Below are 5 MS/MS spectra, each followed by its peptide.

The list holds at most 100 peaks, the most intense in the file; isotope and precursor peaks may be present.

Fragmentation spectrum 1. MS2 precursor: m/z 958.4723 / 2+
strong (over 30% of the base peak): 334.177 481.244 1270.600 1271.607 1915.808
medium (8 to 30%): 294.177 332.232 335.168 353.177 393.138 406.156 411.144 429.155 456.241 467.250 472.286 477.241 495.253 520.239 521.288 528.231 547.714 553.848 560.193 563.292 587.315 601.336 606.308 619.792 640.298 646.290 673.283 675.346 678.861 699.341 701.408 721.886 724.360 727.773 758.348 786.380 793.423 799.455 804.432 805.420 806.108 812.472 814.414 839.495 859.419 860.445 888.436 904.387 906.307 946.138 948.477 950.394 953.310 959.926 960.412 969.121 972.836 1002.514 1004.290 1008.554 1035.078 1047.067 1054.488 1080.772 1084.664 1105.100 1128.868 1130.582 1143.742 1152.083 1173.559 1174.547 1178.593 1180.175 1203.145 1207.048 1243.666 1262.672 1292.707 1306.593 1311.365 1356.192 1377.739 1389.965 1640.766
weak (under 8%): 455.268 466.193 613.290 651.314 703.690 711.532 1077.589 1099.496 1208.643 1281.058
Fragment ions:
411.144 → b4-18
429.155 → b4
455.268 → y4-17
472.286 → y4
560.193 → b5
587.315 → y5
673.283 → b6
678.861 → y12^2
786.380 → b7
799.455 → y7
1130.582 → y10
1243.666 → y11
Putative peptide: [Gln->pyro-Glu]-QETSMILEDSVLDPSLR (good)
Chemical formula: C81H134N20O31S; Intensity explained: 11%; Species: Mus musculus

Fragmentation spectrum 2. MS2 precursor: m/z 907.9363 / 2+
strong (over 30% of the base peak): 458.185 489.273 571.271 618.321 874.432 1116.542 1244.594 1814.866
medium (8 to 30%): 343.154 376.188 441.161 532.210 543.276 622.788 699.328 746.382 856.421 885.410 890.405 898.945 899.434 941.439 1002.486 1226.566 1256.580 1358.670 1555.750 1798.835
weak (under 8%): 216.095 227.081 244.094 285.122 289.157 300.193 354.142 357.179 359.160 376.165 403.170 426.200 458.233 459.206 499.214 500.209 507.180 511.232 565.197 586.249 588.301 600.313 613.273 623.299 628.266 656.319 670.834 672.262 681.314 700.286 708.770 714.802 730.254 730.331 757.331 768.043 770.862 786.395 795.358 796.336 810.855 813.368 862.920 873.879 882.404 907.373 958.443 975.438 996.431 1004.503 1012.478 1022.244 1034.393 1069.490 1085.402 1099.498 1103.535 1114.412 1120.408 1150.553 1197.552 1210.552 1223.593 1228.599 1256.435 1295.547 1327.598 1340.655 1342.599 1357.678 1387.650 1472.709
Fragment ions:
216.095 → a2
244.094 → b2
289.157 → y2
343.154 → b3
359.160 → y3-17
376.188 → y3
441.161 → b4-17
458.185 → b4
489.273 → y4
543.276 → a5
571.271 → b5
600.313 → y5-18
618.321 → y5
670.834 → y11-17^2
681.314 → b6-18
699.328 → b6
746.382 → y6
786.395 → y13^2
795.358 → b7-18
796.336 → b7-17
813.368 → b7
856.421 → y7-18
874.432 → y7
898.945 → precursor-18^2
899.434 → precursor-17^2
941.439 → b8
1002.486 → y8
1069.490 → b9
1099.498 → y9-17
1116.542 → y9
1197.552 → b10
1226.566 → y10-18
1244.594 → y10
1340.655 → y11-17
1357.678 → y11
1472.709 → y12
1814.866 → precursor
Putative peptide: NEVDIQNQQQEISNR (firm)
Chemical formula: C72H119N25O30; Intensity explained: 65%; Species: Mus musculus

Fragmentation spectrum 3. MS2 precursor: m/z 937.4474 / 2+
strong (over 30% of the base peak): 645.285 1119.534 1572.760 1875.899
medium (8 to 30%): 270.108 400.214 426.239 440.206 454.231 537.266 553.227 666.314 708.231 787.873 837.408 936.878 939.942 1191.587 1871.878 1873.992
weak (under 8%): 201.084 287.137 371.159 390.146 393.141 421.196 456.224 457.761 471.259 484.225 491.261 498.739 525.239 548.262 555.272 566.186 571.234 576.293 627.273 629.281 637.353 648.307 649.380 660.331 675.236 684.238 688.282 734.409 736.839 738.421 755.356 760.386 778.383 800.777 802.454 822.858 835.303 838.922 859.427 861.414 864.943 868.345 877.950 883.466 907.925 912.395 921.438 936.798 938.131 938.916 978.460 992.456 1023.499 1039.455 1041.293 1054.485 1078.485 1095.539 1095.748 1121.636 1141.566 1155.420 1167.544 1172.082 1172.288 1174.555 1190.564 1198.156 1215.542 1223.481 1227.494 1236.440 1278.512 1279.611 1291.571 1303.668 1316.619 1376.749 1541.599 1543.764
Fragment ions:
201.084 → b2
270.108 → PGD internal
371.159 → TPGD internal
454.231 → PGDIA internal
553.227 → b6-18
571.234 → b6
627.273 → y5-18
645.285 → y5
666.314 → b7-18
755.356 → b8
778.383 → y14-17^2
837.408 → y15^2
859.427 → y7
1119.534 → y9
1190.564 → y10
1303.668 → y11
1572.760 → y14
Putative peptide: EATPGDIAPYTIPEEDR (good)
Chemical formula: C81H124N20O31; Intensity explained: 40%; Species: Mus musculus

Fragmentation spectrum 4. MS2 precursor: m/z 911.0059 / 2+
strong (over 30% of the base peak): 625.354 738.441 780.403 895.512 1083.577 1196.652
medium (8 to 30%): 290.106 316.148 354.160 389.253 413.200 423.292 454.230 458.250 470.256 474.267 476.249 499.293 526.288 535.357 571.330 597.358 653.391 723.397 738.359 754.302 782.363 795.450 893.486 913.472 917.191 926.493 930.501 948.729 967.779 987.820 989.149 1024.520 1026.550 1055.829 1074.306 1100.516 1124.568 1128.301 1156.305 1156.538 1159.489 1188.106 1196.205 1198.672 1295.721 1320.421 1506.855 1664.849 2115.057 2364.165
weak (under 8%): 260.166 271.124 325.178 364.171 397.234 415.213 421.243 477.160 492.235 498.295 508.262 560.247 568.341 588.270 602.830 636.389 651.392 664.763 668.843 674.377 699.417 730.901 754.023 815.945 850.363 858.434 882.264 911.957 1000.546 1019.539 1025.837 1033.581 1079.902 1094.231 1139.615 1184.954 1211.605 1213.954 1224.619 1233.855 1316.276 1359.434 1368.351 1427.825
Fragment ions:
316.148 → b3
413.200 → b4
423.292 → PLVI internal
458.250 → y3
526.288 → b5
571.330 → y4
597.358 → a6
625.354 → b6
738.441 → b7
795.450 → b8
895.512 → y7
926.493 → b9
1026.550 → y8
1083.577 → y9
1196.652 → y10
1295.721 → y11
Putative peptide: SLDPLVIGMPQVLWPR (firm)
Chemical formula: C85H137N21O21S; Intensity explained: 39%; Species: Mus musculus

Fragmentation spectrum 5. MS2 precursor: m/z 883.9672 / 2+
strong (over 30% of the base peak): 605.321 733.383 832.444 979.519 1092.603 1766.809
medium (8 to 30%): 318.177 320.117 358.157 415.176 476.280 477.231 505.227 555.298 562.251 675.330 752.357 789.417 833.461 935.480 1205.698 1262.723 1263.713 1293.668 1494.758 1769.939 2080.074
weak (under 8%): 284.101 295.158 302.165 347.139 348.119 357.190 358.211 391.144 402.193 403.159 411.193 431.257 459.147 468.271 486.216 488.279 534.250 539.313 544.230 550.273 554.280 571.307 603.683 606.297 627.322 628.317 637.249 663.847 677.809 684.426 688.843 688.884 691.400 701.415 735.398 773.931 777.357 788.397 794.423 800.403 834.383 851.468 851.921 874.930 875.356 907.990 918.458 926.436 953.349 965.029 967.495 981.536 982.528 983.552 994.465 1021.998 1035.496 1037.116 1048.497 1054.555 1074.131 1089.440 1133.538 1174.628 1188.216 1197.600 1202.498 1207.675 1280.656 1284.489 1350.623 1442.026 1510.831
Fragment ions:
318.177 → FGL internal
358.157 → b3
476.280 → y4
477.231 → a4
505.227 → b4
534.250 → a5
544.230 → b5-18
562.251 → b5
605.321 → y5
675.330 → b6
733.383 → y6
832.444 → y7
935.480 → b8
979.519 → y8
1092.603 → y9
1205.698 → y10
1262.723 → y11
Putative peptide: IEDFGLLFVQESITR (firm)
Chemical formula: C81H127N19O25; Intensity explained: 46%; Species: Mus musculus

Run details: The sample was sourced from Mus musculus. Digestion of the proteins employed trypsin. Instrument for these spectra: timsTOF Pro. Fragment peaks have been charge-reduced to 1+ wherever their charge could be determined.